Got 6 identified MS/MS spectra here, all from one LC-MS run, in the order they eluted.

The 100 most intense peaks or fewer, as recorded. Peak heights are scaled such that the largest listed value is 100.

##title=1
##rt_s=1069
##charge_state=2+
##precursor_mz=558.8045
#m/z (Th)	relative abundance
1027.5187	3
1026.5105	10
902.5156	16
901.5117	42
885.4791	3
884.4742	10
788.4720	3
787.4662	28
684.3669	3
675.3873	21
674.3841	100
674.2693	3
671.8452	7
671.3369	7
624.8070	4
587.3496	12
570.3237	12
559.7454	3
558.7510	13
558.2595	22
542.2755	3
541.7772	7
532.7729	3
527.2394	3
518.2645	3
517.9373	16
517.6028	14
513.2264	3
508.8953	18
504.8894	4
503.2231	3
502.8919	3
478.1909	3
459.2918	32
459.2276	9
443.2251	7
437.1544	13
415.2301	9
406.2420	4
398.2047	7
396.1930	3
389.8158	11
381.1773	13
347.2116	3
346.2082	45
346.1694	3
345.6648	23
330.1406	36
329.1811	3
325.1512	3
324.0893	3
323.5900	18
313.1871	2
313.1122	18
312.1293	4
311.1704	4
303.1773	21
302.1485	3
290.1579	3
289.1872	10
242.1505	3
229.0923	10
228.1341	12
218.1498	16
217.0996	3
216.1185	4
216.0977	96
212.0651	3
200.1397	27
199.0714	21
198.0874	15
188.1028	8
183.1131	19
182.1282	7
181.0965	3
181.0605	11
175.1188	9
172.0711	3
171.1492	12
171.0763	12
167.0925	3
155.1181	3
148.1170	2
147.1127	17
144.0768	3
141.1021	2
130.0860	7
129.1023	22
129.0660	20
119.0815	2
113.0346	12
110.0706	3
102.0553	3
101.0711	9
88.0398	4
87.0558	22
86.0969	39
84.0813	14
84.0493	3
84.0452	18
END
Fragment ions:
* 147.1127 = y1 +K
* 218.1498 = y2 +A
* 289.1872 = y3 +A
* 346.2082 = y4 +G
* 459.2918 = y5 +I
* 587.3496 = y6 +Q
* 674.3841 = y7 +S
* 787.4662 = y8 +L
* 901.5117 = y9 +N
* 216.0977 = b2 +TN
* 330.1406 = b3 +N
* 443.2251 = b4 +L
* 129.1023 = y1-H2O
* 130.0860 = y1-NH3
* 200.1397 = y2-H2O
* 329.1811 = y4-NH3
* 570.3237 = y6-NH3
* 198.0874 = b2-H2O
* 199.0714 = b2-NH3
* 312.1293 = b3-H2O
* 313.1122 = b3-NH3
* 513.2264 = b5-NH3
* 188.1028 = a2
* 302.1485 = a3
* 415.2301 = a4
* 129.0660 = internal GA
* 228.1341 = internal NL
* 229.0923 = internal NN
* 242.1505 = internal QI
* 313.1871 = internal IGAA
* 84.0452 = Imm-Q-NH3
* 84.0813 = Imm-K-NH3
* 86.0969 = Imm-L/I
* 87.0558 = Imm-N
* 101.0711 = Imm-Q
* 148.1170 = y1 isotope
* 217.0996 = b2 isotope
* 347.2116 = y4 isotope
* 675.3873 = y7 isotope
* 788.4720 = y8 isotope
* 902.5156 = y9 isotope
Interpretation: TNNLSQIGAAK
Conf.: secure, 99%

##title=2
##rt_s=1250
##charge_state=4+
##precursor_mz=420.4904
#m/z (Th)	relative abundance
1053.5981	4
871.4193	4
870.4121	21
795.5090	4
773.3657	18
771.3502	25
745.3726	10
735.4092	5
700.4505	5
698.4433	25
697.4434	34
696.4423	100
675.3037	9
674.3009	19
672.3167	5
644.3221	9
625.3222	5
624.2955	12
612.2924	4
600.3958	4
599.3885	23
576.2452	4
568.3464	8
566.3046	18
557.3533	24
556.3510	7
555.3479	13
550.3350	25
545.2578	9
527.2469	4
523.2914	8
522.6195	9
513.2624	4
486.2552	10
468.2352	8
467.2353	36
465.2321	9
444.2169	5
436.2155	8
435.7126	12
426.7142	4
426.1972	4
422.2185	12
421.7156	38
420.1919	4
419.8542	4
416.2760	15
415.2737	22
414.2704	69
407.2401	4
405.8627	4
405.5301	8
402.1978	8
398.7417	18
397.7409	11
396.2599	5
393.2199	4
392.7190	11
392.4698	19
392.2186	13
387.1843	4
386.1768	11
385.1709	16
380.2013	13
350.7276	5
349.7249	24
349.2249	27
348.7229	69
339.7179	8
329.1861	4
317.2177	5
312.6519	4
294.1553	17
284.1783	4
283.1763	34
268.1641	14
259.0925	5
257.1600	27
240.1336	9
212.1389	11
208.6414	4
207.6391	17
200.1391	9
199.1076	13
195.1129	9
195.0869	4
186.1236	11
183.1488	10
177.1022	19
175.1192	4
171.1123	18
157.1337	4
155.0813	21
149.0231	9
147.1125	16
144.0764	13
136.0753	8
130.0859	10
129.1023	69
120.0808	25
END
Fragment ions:
* 147.1125 = y1 +K
* 317.2177 = y3 +GI
* 414.2704 = y4 +P
* 207.6391 = y4++
* 599.3885 = y6 +GK
* 696.4423 = y7 +P
* 348.7229 = y7++
* 795.5090 = y8 +V
* 1053.5981 = y10 +EE
* 522.6195 = y15+++
* 392.2186 = y15++++
* 129.1023 = y1-H2O
* 130.0859 = y1-NH3
* 396.2599 = y4-H2O
* 183.1488 = a2
* 268.1641 = internal PGI
* 283.1763 = internal PGK
* 385.1709 = internal PTGE
* 387.1843 = internal EKE
* 486.2552 = internal KEEV
* 513.2624 = internal PTGEK
* 550.3350 = internal PGKPGI
* 284.1783 = internal PGK isotope
* 349.2249 = y7++ isotope
* 349.7249 = y7++ 2nd isotope
* 392.4698 = y15++++ isotope
* 392.7190 = y15++++ 2nd isotope
* 415.2737 = y4 isotope
* 600.3958 = y6 isotope
* 697.4434 = y7 isotope
* 698.4433 = y7 2nd isotope
Interpretation: LPTGEKEEVPGKPGIK
Conf.: secure, 99%

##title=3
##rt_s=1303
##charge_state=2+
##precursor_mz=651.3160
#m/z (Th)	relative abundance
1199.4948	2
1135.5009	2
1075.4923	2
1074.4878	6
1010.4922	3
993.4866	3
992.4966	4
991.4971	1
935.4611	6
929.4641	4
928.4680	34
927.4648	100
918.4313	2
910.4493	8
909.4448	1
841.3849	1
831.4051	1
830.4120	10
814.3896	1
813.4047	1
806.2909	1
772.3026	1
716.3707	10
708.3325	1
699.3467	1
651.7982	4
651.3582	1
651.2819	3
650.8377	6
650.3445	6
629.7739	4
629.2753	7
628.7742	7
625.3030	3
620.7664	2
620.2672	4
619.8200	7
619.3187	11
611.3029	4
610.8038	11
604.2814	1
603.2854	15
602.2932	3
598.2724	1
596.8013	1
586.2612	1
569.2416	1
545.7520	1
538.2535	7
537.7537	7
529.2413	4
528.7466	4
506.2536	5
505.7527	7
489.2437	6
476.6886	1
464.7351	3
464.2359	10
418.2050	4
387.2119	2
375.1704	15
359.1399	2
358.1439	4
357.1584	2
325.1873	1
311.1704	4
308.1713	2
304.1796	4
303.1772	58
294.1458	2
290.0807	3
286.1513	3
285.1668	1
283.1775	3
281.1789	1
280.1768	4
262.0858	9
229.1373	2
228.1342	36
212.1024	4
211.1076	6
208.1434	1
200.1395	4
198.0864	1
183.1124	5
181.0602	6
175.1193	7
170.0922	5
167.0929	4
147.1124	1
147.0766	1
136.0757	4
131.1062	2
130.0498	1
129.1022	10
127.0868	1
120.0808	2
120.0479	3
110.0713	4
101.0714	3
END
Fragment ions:
* 175.1193 = y1 +R
* 303.1772 = y2 +Q
* 418.2050 = y3 +D
* 489.2437 = y4 +A
* 603.2854 = y5 +N
* 716.3707 = y6 +L
* 830.4120 = y7 +N
* 927.4648 = y8 +P
* 464.2359 = y8++
* 537.7537 = y9++ +M(ox)
* 228.1342 = b2 +LN
* 375.1704 = b3 +M(ox)
* 586.2612 = b5 +PN
* 699.3467 = b6 +L
* 285.1668 = y2-H2O
* 286.1513 = y2-NH3
* 505.7527 = y9-CH4SO++
* 528.7466 = y9-H2O++
* 529.2413 = y9-NH3++
* 211.1076 = b2-NH3
* 311.1704 = b3-CH4SO
* 357.1584 = b3-H2O
* 358.1439 = b3-NH3
* 569.2416 = b5-NH3
* 935.4611 = b9-CH4SO
* 200.1395 = a2
* 619.3187 = precursor-CH4SO++
* 212.1024 = internal PN
* 262.0858 = internal NM(ox)
* 325.1873 = internal PNL
* 359.1399 = internal NM(ox)P
* 101.0714 = Imm-Q
* 229.1373 = b2 isotope
* 304.1796 = y2 isotope
* 464.7351 = y8++ isotope
* 506.2536 = y9-CH4SO++ isotope
* 538.2535 = y9++ isotope
* 619.8200 = precursor-CH4SO++ isotope
* 928.4680 = y8 isotope
* 929.4641 = y8 2nd isotope
Interpretation: LNM(ox)PNLNADQR
Conf.: secure, 99%

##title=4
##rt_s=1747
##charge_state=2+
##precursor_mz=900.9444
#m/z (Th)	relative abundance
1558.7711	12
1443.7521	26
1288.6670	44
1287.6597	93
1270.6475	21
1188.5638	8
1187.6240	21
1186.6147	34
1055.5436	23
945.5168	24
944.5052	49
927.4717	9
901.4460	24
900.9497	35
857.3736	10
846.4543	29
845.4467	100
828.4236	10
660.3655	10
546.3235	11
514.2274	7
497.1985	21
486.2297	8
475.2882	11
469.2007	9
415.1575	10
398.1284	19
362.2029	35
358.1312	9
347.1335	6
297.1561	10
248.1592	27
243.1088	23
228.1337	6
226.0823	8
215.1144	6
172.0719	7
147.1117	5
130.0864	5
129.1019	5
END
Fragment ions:
* 147.1117 = y1 +K
* 248.1592 = y2 +T
* 362.2029 = y3 +N
* 475.2882 = y4 +L
* 546.3235 = y5 +A
* 660.3655 = y6 +N
* 845.4467 = y8 +GQ
* 944.5052 = y9 +V
* 1186.6147 = y11 +NQ
* 1287.6597 = y12 +T
* 1443.7521 = y14 +GV
* 1558.7711 = y15 +D
* 172.0719 = b2 +NG
* 243.1088 = b3 +A
* 358.1312 = b4 +D
* 415.1575 = b5 +G
* 514.2274 = b6 +V
* 857.3736 = b9 +TNQ
* 129.1019 = y1-H2O
* 130.0864 = y1-NH3
* 828.4236 = y8-NH3
* 1055.5436 = y10-NH3
* 1270.6475 = y12-NH3
* 226.0823 = b3-NH3
* 398.1284 = b5-NH3
* 497.1985 = b6-NH3
* 215.1144 = a3
* 486.2297 = a6
* 900.9497 = precursor++
* 228.1337 = internal QV
* 846.4543 = y8 isotope
* 901.4460 = precursor++ isotope
* 945.5168 = y9 isotope
* 1187.6240 = y11 isotope
* 1288.6670 = y12 isotope
Interpretation: NGADGVTNQVGQNALNTK
Conf.: secure, 99%

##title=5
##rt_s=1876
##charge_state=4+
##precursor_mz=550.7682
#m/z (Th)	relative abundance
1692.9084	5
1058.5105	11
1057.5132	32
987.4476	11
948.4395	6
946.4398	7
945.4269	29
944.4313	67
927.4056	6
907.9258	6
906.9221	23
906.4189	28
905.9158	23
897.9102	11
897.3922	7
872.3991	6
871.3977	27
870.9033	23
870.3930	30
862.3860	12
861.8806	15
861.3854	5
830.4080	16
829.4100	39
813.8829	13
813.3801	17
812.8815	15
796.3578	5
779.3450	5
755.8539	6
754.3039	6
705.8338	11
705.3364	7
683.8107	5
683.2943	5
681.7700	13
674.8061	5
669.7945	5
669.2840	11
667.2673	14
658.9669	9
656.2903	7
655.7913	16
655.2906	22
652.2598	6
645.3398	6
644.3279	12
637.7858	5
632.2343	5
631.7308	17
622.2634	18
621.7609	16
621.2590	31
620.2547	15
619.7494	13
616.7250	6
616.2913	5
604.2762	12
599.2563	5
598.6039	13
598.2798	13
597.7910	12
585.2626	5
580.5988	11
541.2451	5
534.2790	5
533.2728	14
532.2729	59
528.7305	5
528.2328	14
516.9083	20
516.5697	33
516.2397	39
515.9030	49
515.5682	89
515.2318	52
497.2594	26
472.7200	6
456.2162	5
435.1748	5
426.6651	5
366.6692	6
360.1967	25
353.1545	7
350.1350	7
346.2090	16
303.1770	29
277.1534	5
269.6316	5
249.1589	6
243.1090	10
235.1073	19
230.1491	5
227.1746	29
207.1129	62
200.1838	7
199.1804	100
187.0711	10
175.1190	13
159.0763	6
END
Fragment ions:
* 175.1190 = y1 +R
* 303.1770 = y2 +Q
* 360.1967 = y3 +G
* 497.2594 = y4 +H
* 644.3279 = y5 +F
* 829.4100 = y7 +GQ
* 944.4313 = y8 +D
* 472.7200 = y8++
* 1057.5132 = y9 +L
* 597.7910 = y10++ +H
* 705.3364 = y12++ +TN
* 755.8539 = y13++ +T
* 812.8815 = y14++ +N
* 870.3930 = y15++ +D
* 580.5988 = y15+++
* 905.9158 = y16++ +A
* 604.2762 = y16+++
* 987.4476 = y17++ +Y
* 227.1746 = b2 +II
* 927.4056 = y8-NH3
* 861.3854 = y15-H2O++
* 861.8806 = y15-NH3++
* 897.3922 = y16-NH3++
* 705.8338 = b13-H2O++
* 199.1804 = a2
* 159.0763 = internal AD-CO
* 187.0711 = internal AD
* 207.1129 = internal YA-CO
* 235.1073 = internal YA
* 249.1589 = internal IY-CO
* 277.1534 = internal IY
* 350.1350 = internal YAD
* 353.1545 = internal TNH
* 200.1838 = a2 isotope
* 813.3801 = y14++ isotope
* 813.8829 = y14++ 2nd isotope
* 830.4080 = y7 isotope
* 862.3860 = y15-NH3++ isotope
* 906.4189 = y16++ isotope
* 906.9221 = y16++ 2nd isotope
* 945.4269 = y8 isotope
* 1058.5105 = y9 isotope
Interpretation: IIYADNTTNHLDGQFHGQR
Conf.: secure, 99%

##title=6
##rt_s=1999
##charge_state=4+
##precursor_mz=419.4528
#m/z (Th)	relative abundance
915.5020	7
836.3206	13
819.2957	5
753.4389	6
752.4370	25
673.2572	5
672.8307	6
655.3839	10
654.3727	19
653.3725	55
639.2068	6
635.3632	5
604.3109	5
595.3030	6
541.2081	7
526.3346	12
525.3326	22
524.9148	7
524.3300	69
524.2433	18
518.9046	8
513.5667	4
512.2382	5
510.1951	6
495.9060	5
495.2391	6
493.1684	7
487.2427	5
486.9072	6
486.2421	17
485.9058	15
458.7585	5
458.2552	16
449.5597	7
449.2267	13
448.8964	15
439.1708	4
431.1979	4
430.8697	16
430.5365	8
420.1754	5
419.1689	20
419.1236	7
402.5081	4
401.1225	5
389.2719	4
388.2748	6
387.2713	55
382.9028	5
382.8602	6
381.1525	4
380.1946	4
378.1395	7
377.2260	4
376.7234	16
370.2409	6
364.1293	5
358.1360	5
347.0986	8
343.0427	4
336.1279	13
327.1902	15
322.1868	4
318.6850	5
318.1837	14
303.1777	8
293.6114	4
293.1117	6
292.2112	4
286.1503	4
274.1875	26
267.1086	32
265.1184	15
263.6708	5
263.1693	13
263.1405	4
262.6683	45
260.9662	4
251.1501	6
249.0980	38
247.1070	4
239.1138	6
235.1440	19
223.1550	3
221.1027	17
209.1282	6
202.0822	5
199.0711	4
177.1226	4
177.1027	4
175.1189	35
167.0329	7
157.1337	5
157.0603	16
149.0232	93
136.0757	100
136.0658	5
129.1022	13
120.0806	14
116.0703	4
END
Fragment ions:
* 175.1189 = y1 +R
* 274.1875 = y2 +V
* 387.2713 = y3 +L
* 524.3300 = y4 +H
* 262.6683 = y4++
* 653.3725 = y5 +E
* 327.1902 = y5++
* 752.4370 = y6 +V
* 376.7234 = y6++
* 915.5020 = y7 +Y
* 458.2552 = y7++
* 604.3109 = y9++ +EY
* 448.8964 = y10+++ +H
* 202.0822 = b2 +SN
* 370.2409 = y3-NH3
* 635.3632 = y5-H2O
* 318.1837 = y5-H2O++
* 595.3030 = y9-H2O++
* 223.1550 = internal HL-CO
* 235.1440 = internal YV-CO
* 239.1138 = internal EH-CO
* 249.0980 = internal EH-H2O
* 251.1501 = internal HL
* 263.1405 = internal YV
* 265.1184 = internal EY-CO
* 267.1086 = internal EH
* 293.1117 = internal EY
* 380.1946 = internal EHL
* 381.1525 = internal NEH
* 510.1951 = internal NEHE
* 136.0757 = Imm-Y
* 263.1693 = y4++ isotope
* 263.6708 = y4++ 2nd isotope
* 318.6850 = y5-H2O++ isotope
* 377.2260 = y6++ isotope
* 388.2748 = y3 isotope
* 449.2267 = y10+++ isotope
* 449.5597 = y10+++ 2nd isotope
* 458.7585 = y7++ isotope
* 525.3326 = y4 isotope
* 526.3346 = y4 2nd isotope
* 654.3727 = y5 isotope
* 753.4389 = y6 isotope
Interpretation: SNEHEYYVEHLVR
Conf.: secure, 99%

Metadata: Affinity purification mass spectrometry identified proteins co-immunoprecipitating with the RNA helicase Upf1 in rat PC12 cells, to find partners with endonuclease activity involved in 3' UTR cleavage of axonal transcripts. Each run holds a Upf1 IP (heavy 18O) mixed with a control IgG IP (light 16O). Cells were naive or NGF-differentiated, with three biological IP replicates and two injections each. Conditions of this sample: organism: Rattus norvegicus; strain: PC12; material: cells; treatment: none (naive); extract: immunoprecipitate, on-bead tryptic digest; mixed pair: Upf1 IP (heavy 18O) and IgG control IP (light 16O). The protease used was trypsin. Fragmentation by HCD; spectra measured on Q Exactive.